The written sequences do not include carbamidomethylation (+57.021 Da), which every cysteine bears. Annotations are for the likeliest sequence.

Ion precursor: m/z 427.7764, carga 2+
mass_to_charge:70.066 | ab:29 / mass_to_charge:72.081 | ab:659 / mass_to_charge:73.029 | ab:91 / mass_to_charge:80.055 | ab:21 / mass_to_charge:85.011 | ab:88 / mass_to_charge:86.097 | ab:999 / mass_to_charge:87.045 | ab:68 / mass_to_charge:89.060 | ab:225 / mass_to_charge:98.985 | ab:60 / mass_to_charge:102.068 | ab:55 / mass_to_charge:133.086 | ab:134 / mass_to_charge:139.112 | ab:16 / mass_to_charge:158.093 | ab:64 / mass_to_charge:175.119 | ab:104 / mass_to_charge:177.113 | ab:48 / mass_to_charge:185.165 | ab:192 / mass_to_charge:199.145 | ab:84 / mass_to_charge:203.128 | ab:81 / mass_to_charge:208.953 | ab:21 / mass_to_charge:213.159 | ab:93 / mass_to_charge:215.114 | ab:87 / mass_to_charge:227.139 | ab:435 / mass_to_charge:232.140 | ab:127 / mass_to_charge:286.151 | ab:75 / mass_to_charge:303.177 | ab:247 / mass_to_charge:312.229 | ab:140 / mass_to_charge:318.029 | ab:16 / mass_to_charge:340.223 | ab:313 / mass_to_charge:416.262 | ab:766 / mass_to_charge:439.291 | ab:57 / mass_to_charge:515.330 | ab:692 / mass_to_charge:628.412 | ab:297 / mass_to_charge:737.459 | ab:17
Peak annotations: {"175.12": "y1 +R", "232.14": "y2 +G", "303.18": "y3 +A", "416.26": "y4 +L", "515.33": "y5 +V", "628.41": "y6 +L", "227.14": "b2 +(fo)-VV", "340.22": "b3 +L", "439.29": "b4 +V", "158.09": "y1-NH3", "215.11": "y2-NH3", "286.15": "y3-NH3", "199.15": "a2", "312.23": "a3", "185.17": "internal-VL-CO", "213.16": "internal-VL", "72.08": "imm V", "86.10": "imm L/I"}
Peptide: (fo)-VVLVLAGR 90%
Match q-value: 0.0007
From protein: Large ribosomal subunit protein eL27 (Rpl27, P61358)
Protein positions: 10-17
Protein's organism: Mus musculus
Measured neutral mass: 853.538 Da
Residues the ladder does not order: V1-V2

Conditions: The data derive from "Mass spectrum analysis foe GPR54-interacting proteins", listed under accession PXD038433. The sample under study is from Mus musculus. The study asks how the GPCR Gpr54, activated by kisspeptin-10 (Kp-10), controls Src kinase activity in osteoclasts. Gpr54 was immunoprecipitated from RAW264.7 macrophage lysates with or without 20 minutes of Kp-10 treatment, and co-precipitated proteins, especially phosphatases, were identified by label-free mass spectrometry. Experimental condition: strain: RAW264.7; material: macrophage cell line whole-cell lysate; time: 20 minutes; extract: anti-Gpr54 immunoprecipitation, on-bead tryptic digest. Digestion: trypsin. Peptides were fragmented with HCD and the spectra were recorded on Q Exactive.